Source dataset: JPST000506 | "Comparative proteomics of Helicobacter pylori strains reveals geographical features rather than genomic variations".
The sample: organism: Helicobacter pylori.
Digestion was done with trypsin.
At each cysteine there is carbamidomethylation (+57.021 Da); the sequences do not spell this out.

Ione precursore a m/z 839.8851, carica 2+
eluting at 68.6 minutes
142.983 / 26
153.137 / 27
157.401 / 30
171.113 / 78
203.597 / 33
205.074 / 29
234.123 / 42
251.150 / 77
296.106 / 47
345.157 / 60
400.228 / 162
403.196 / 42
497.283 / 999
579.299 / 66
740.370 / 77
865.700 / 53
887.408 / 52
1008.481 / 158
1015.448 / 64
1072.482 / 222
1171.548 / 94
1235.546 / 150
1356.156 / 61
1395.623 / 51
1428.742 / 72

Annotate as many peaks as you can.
[(400.228, "y4"), (497.283, "y5 +P"), (740.370, "y7 +NE"), (887.408, "y8 +M[Oxidation]"), (1072.482, "y10 +GQ"), (1235.546, "y11 +Y"), (171.113, "b2 +VA"), (1008.481, "y10-CH4SO"), (1171.548, "y11-CH4SO"), (345.157, "internal ALC")]

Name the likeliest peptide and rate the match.
* VALCYGQM[Oxidation]NEPPGAR, 0.99

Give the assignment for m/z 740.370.
m/z 740.370: y7, the last 7 residues (NEPPGAR), charge 1+.

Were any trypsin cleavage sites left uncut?
None.